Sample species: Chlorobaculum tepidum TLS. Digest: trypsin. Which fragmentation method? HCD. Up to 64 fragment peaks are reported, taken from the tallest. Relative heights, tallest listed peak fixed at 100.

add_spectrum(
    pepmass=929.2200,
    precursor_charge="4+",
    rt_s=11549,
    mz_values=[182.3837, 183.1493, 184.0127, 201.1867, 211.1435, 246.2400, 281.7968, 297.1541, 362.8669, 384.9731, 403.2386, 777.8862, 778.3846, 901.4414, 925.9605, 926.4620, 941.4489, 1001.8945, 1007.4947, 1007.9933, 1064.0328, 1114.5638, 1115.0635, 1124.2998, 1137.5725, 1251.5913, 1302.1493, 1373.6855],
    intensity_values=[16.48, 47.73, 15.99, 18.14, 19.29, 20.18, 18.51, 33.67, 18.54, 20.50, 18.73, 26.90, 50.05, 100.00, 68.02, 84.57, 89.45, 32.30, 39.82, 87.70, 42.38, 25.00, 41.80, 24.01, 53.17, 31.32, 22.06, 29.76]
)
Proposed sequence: no reliable match
Observed mass: 3712.851 Da